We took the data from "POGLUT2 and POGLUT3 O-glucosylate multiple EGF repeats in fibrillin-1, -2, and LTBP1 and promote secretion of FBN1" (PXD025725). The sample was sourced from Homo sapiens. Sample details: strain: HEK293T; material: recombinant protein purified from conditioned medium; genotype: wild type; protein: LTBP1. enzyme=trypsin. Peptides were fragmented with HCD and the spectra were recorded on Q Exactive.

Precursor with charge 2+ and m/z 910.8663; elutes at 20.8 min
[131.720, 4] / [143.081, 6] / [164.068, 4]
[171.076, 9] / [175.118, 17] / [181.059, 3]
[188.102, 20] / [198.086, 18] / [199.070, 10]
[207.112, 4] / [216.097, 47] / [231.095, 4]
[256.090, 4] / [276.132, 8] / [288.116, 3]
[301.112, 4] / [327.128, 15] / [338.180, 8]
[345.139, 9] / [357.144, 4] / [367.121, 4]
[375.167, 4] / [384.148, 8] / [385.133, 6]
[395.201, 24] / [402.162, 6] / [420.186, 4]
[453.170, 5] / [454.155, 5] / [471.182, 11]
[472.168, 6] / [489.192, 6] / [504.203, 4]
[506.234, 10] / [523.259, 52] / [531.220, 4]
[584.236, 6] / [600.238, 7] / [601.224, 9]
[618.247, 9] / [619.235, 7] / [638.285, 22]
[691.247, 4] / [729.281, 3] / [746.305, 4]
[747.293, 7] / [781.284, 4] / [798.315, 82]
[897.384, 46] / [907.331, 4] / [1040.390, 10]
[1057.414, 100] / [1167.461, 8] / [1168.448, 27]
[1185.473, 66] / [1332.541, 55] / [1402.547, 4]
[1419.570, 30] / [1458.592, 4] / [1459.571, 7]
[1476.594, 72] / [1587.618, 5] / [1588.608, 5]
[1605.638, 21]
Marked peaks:
175.12: y1 +R
338.18: y2 +Y
395.20: y3 +G
523.26: y4 +Q
638.29: y5 +D
798.32: y6 +C(cam)
897.38: y7 +V
1057.41: y8 +C(cam)
1185.47: y9 +Q
1332.54: y10 +F
1419.57: y11 +S
1476.59: y12 +G
1605.64: y13 +E
216.10: b2 +NT
345.14: b3 +E
402.16: b4 +G
489.19: b5 +S
506.23: y4-NH3
781.28: y6-NH3
1040.39: y8-NH3
1167.46: y9-H2O
1168.45: y9-NH3
584.24: y9-H2O^2+
1402.55: y11-NH3
1458.59: y12-H2O
1459.57: y12-NH3
1587.62: y13-H2O
1588.61: y13-NH3
198.09: b2-H2O
199.07: b2-NH3
327.13: b3-H2O
384.15: b4-H2O
385.13: b4-NH3
471.18: b5-H2O
472.17: b5-NH3
618.25: b6-H2O
619.24: b6-NH3
746.31: b7-H2O
747.29: b7-NH3
188.10: a2
231.10: int TE
276.13: int FQ
288.12: int TEG
301.11: int DQG
420.19: int GSFQ
Top hit: NTEGSFQC(cam)VC(cam)DQGYR
Confidence: 99%
Molecular formula: C73H109N23O28S2
Calculated mass: 1819.7254 Da
Mass error: -4.0 ppm
Explained intensity: 90%
Residues the ladder does not order: N1-T2